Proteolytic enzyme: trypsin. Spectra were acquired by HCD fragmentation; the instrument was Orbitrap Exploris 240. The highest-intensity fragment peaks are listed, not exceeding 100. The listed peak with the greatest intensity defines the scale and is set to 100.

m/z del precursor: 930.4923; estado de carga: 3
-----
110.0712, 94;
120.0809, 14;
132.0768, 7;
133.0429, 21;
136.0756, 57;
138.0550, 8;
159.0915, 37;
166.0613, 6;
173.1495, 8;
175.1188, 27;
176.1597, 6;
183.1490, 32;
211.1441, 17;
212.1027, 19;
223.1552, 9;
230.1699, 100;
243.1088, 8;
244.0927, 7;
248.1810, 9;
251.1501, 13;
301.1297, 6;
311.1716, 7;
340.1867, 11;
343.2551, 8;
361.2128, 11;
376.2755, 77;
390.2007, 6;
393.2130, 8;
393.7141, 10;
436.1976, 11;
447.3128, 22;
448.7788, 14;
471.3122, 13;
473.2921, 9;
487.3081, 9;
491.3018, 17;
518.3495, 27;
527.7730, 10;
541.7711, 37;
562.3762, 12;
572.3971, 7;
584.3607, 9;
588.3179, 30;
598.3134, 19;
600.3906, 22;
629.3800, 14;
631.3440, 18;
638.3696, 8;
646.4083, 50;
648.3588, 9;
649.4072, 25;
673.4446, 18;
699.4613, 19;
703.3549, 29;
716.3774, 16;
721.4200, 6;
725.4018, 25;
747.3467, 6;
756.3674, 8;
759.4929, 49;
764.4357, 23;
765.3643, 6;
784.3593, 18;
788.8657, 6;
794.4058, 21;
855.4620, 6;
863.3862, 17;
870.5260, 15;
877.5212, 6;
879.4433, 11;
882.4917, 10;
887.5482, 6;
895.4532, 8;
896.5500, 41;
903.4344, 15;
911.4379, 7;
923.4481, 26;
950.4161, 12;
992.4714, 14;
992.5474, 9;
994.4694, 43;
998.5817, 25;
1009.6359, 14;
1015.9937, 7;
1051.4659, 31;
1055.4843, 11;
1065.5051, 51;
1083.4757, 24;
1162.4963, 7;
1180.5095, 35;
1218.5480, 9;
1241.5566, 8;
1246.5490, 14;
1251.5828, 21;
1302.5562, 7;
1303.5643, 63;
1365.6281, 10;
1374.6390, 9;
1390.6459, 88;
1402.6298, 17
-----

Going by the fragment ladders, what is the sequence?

From precursor m/z 930.4923 and charge 3+, the neutral mass comes to 2788.455 Da.

y ladder as read from the C-terminus, with water plus a proton (19.018) as the base:
y1 376.2755: +357.2577 = K(+229.16)
y2 447.3128: +71.0373 = A
y3 518.3495: +71.0367 = A
y4 646.4083: +128.0588 = Q
y5 759.4929: +113.0846 = L/I
y6 896.5500: +137.0571 = H
y7 1009.6359: +113.0859 = L/I
Mass difference, last y ion to MH+: 1779.83 = a stretch that the mass alone does not identify

In the b series, reading runs from the N-terminus and begins at a proton (1.007):
b 473.2921: +472.2848 = perhaps R + S, after taking off the terminal +229.16 (order unknown)
b 588.3179: +115.0258 = D
b 716.3774: +128.0595 = Q
b 879.4433: +163.0659 = Y
b 994.4694: +115.0261 = D
b 1065.5051: +71.0357 = A
b 1251.5828: +186.0777 = W
b 1365.6281: +114.0453 = N

From b 1365.6281, y 1009.6359 and the neutral mass: 415.21 = a stretch that the mass alone does not identify

Putting the steps together: [gap 472.2848]DQYDAWN[gap 415.21]LHLQAAK(+229.16). This is not a full sequence. Leu and Ile weigh the same, so both are written L.

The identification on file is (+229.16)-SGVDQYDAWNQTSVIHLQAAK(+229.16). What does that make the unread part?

(+229.16)-SGV weighs 472.285, for the gap of 472.2848.
QTSV weighs 415.207, for the gap of 415.21.
The whole peptide comes to 2788.455 Da, against 2788.455 measured.

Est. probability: 0.99
Peak assignments:
  110.0712 imm. H
  136.0756 imm. Y
  159.0915 imm. W
  230.1699 whole tag
  376.2755 y1
  447.3128 y2
  448.7788 y6++
  473.2921 b3
  518.3495 y3
  588.3179 b4
  629.3800 y4-NH3
  646.4083 y4
  716.3774 b5
  759.4929 y5
  879.4433 b6
  896.5500 y6
  994.4694 b7
  1009.6359 y7
  1015.9937 b16++
  1065.5051 b8
  1251.5828 b9
  1365.6281 b10